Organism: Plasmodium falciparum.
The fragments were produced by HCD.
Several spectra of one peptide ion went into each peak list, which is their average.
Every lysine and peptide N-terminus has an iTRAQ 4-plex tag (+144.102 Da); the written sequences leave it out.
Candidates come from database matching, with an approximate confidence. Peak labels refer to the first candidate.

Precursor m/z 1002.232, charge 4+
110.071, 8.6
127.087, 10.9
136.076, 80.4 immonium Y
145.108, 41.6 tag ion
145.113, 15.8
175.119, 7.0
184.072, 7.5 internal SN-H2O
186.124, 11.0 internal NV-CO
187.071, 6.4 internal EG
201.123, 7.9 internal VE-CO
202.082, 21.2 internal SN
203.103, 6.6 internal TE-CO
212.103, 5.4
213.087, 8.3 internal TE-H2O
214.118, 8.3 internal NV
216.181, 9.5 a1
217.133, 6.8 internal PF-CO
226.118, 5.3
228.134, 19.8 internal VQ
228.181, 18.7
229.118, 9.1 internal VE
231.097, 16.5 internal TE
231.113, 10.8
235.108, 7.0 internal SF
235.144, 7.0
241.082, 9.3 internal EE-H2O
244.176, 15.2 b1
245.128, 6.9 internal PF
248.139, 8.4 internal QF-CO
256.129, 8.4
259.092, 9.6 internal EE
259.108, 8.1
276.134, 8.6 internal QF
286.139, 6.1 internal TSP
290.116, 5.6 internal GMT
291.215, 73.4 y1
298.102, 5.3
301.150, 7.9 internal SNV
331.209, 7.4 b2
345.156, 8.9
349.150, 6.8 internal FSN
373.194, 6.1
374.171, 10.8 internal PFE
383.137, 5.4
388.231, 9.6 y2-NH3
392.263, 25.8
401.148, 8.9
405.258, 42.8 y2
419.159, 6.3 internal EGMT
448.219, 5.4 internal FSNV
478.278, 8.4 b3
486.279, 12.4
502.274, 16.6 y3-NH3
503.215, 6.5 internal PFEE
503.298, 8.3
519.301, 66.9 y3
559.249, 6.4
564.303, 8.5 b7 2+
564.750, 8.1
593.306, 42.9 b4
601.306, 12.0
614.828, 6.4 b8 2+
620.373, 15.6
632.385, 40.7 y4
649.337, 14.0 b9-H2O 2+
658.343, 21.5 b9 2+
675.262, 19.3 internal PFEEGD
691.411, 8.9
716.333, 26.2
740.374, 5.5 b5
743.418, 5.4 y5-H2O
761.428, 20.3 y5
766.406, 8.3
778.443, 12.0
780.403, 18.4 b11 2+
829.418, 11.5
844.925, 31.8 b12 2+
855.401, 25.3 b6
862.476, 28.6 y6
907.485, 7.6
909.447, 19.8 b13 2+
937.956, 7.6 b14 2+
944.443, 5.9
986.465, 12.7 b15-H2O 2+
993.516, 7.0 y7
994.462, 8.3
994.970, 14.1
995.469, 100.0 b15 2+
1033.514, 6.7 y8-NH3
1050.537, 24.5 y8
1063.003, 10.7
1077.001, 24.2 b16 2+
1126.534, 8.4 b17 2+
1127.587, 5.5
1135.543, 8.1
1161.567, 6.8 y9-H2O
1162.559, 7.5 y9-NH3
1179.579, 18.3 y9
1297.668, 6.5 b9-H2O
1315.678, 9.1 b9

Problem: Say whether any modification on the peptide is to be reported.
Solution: Negative.

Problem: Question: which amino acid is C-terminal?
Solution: Lysine, symbol K.

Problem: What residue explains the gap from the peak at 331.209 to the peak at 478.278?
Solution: Observed 147.069, residue mass 147.068, matched to phenylalanine (F).

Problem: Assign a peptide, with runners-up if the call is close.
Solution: VSFDFDKTSPFEEGDYVQFSNVEGMTEINNK
ID confidence: high

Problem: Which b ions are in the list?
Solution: b1, b2, b3, b4, b5, b6, b7, b8, b9, b11, b12, b13, b14, b15, b16 and b17.

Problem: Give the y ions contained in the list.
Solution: y1, y2, y3, y4, y5, y6, y7, y8 and y9.

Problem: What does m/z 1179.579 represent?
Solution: m/z 1179.579 is y9: the last 9 residues (EGMTEINNK), charge 1+.